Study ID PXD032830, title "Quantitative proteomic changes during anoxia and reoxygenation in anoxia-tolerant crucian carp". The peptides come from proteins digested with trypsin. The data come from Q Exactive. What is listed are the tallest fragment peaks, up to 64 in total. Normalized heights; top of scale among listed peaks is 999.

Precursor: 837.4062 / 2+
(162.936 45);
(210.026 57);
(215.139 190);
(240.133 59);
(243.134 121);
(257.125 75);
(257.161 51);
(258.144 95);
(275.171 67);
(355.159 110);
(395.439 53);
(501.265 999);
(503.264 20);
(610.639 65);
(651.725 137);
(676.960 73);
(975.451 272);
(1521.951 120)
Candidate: LEAGQSIDDLMPEQK
Est. probability: 90%
Modified residues: none
Calculated mass: 1672.7978 Da
Bonds covered: 4 of 14
Peak assignments: a2 215.14, b2 243.13, int AGQ 257.13, y2-H2O 257.16, y2-NH3 258.14, y2 275.17, int PEQ 355.16, y4 501.27, y8 975.45